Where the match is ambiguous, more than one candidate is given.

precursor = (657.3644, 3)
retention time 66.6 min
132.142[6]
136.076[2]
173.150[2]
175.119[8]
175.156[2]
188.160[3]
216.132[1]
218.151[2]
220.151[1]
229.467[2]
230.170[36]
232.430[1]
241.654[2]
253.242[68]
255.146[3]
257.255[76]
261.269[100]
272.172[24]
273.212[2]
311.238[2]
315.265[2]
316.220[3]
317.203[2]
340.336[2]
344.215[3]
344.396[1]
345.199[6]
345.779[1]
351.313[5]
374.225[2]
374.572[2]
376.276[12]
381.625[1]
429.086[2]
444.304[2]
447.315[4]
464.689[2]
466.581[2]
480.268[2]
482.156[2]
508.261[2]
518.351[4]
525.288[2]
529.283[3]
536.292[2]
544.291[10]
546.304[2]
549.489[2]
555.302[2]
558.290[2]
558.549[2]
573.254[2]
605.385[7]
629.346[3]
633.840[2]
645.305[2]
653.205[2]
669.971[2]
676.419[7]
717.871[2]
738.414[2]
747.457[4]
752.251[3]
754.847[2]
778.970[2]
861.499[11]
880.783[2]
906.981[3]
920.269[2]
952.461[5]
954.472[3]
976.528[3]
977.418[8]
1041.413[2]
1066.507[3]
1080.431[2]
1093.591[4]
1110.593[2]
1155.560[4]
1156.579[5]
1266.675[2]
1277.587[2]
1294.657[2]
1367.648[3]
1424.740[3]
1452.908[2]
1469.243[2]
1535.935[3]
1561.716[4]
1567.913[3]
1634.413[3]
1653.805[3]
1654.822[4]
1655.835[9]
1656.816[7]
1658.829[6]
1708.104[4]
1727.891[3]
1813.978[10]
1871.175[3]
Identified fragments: y1+ +K[TMT6plex] = 376.276, y2+ +A = 447.315, y3+ +A = 518.351, y4+ +S = 605.385, y5+ +A = 676.419, y6+ +A = 747.457, y8+ +GG = 861.499, y9+ +N[Deamidated] = 976.528, b1+ +[TMT6plex]-D = 345.199, b2+ +Y = 508.261, b5++ +K[TMT6plex]EN[Deamidated] = 555.302, b8+ +GGA = 1294.657, b10-H2O++ = 717.871, a1+ = 317.203, a2+ = 480.268, a8+ = 1266.675, imm. Y = 136.076, intact tag = 230.170
Call: [TMT6plex]-DYK[TMT6plex]EN[Deamidated]GGAASAAK[TMT6plex] (0.90)
Modifications: a TMT 6/10/11-plex tag on the N-terminus, a TMT 6/10/11-plex tag on K3, deamidation on N5 and a TMT 6/10/11-plex tag on K13 | Molecular formula: C77[13C]12H143N18[15N]3O28 | Calculated mass: 1969.0725 Da | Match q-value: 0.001 | Source protein: High mobility group protein B1 (MGAL_10B052836, A0A8B6BX65) | Location: 159-171 | Measured neutral mass: 1969.071 Da | Order not fixed by the main ion series: K3-E4

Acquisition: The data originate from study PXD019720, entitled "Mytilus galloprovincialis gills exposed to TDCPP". Sample: Mytilus galloprovincialis. Conditions of this sample: run type: fraction series; material: gills; mixed conditions: control, solvent control (acetone) and TDCPP 10 µg/L at 7 and 28 days; extract: high pH reversed-phase peptide fraction; fraction: fraction 4. Digestion of the proteins employed trypsin. Tandem mass spectra were obtained on LTQ Orbitrap Elite.